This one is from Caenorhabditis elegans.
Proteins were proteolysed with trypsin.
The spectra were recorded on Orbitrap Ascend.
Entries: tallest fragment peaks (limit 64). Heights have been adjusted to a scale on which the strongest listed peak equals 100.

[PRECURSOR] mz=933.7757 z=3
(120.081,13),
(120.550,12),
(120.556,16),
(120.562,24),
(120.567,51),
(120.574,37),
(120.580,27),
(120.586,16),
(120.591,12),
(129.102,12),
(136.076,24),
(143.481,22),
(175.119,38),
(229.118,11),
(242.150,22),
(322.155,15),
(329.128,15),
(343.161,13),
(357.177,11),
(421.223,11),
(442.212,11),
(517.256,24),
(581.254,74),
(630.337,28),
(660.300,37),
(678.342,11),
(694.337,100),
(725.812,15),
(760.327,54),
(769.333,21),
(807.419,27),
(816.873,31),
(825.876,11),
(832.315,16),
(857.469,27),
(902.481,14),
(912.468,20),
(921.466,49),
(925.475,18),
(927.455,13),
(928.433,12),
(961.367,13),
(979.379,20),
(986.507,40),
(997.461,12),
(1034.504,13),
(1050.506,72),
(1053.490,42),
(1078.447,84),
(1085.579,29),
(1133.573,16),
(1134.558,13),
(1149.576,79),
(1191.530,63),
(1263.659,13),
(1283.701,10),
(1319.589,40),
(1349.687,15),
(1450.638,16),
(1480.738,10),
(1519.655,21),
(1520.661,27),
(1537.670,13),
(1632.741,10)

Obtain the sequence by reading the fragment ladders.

Precursor m/z 933.7757 at 3+ works out to 2798.305 Da neutral mass.

y ions in order from the C-terminus, measured from water plus a proton (19.018):
y1 175.119: +156.101 = R
y2 322.155: +147.036 = M(+15.99)
y3 421.223: +99.068 = V
y4 581.254: +160.031 = C(+57.02)
y5 694.337: +113.083 = L/I
y6 807.419: +113.082 = L/I
y7 921.466: +114.047 = N
y8 1050.506: +129.040 = E
y9 1149.576: +99.070 = V
y11 1349.687: +200.111 = a gap that could be L/I + S, or T + V
y12 1480.738: +131.051 = M
Final y -> MH+: 1318.57 = a stretch that the mass alone does not identify

For the b series, read from the N-terminus and start from a proton (1.007):
b? 832.315: +831.308 = a stretch that the mass alone does not identify
b? 979.379: +147.064 = F
b? 1078.447: +99.068 = V
b? 1191.530: +113.083 = L/I
b? 1319.589: +128.059 = Q
b? 1450.638: +131.049 = M
b? 1537.670: +87.032 = S

From b 1537.670, y 1149.576 and the neutral mass: 113.07 = L/I

What the steps support is <gap 831.308>FVLQMSLVENLLC[Carbamidomethyl]VM[Oxidation]R; they leave the rest open. L stands for leucine or isoleucine, which have the same mass.

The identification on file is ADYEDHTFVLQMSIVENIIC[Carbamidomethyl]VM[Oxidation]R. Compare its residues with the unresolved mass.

831.308 = ADYEDHT (calculated 831.304)
The peptide's calculated mass is 2798.308 Da.

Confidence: 0.99
Fragment assignments:
mz,ion
175.12,y1
322.16,y2
421.22,y3
581.25,y4
694.34,y5
807.42,y6
921.47,y7
1050.51,y8
1149.58,y9
1349.69,y11
1480.74,y12
832.32,b7
979.38,b8
1078.45,b9
1191.53,b10
1319.59,b11
660.30,b11++
1450.64,b12
725.81,b12++
1537.67,b13
769.33,b13++
825.88,b14++
1053.49,b18++
517.26,y4-CH4SO
630.34,y5-CH4SO
857.47,y7-CH4SO
986.51,y8-CH4SO
1085.58,y9-CH4SO
961.37,b8-H2O
1519.66,b13-H2O
760.33,b13-H2O++
1632.74,b14-H2O
816.87,b14-H2O++
229.12,int. VE
242.15,int. LQ
343.16,int. VEN
357.18,int. ENI
120.08,Imm-F
136.08,Imm-Y
1520.66,b13-H2O M+1